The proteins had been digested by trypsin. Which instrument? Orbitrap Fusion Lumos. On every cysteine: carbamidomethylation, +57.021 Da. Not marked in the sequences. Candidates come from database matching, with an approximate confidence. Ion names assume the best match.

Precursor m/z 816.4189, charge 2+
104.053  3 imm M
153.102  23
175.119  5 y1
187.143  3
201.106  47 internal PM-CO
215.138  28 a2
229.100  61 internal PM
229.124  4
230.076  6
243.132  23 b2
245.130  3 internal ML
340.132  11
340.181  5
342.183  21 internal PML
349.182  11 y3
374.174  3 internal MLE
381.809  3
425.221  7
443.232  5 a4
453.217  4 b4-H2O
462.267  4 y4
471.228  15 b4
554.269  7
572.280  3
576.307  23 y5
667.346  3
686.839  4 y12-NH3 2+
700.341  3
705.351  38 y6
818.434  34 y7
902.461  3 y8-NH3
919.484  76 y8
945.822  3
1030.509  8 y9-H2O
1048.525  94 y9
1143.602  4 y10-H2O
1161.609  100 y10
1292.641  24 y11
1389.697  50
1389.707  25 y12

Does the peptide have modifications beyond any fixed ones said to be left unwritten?
No, nothing to report.

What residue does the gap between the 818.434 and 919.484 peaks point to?
The spacing of 101.050 matches threonine (T), whose residue mass is 101.048.

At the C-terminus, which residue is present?
Arginine [R].

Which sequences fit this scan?
IEPMLETLENLSSR [99%]

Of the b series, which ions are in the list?
b2 and b4.

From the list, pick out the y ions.
y1, y3, y4, y5, y6, y7, y8, y9, y10, y11 and y12.

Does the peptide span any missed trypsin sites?
None.